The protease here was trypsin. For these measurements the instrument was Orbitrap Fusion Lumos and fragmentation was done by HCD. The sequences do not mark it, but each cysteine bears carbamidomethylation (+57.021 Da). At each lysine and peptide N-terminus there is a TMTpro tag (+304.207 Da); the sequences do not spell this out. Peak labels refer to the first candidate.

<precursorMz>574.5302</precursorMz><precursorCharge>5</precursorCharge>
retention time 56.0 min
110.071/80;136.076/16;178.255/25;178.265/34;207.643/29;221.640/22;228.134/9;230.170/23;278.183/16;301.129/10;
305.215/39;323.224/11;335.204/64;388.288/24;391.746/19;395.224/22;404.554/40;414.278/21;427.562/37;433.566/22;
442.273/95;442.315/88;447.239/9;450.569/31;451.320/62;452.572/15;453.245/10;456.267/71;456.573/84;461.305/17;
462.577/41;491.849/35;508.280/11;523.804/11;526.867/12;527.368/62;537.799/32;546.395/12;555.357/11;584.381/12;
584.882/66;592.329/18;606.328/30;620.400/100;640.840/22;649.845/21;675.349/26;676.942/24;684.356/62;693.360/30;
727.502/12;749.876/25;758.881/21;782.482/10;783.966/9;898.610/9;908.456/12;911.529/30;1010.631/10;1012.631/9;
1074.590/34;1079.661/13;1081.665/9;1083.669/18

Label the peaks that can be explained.
451.320 y1+, 442.315 y2++, 491.849 y3++, 527.368 y4++, 584.882 y5++, 620.400 y6++, 676.942 y7++, 442.273 b1+, 221.640 b1++, 555.357 b2+, 278.183 b2++, 335.204 b3++, 782.482 b4+, 391.746 b4++, 911.529 b5+, 456.267 b5++, 1074.590 b6+, 537.799 b6++, 606.328 b7++, 404.554 b7+++, 649.845 b8++, 433.566 b8+++, 693.360 b9++, 462.577 b9+++, 758.881 b10++, 908.456 b13++, 640.840 b8-H2O++, 684.356 b9-H2O++, 749.876 b10-H2O++, 414.278 a1+, 228.134 LN internal, 301.129 YH internal, 110.071 Imm-H, 136.076 Imm-Y, 305.215 whole tag

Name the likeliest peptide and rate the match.
HLNLEYHSSMIADAVKK
Posterior probability: 0.99

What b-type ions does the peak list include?
b1, b2, b3, b4, b5, b6, b7, b8, b9, b10 and b13.

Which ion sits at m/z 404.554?
m/z 404.554 represents b7+++, namely the first 7 residues (HLNLEYH), charge 3+.

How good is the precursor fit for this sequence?
m/z calculated: 574.5303. Resulting error: -0.1 ppm.

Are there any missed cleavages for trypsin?
1, C-terminal to K16.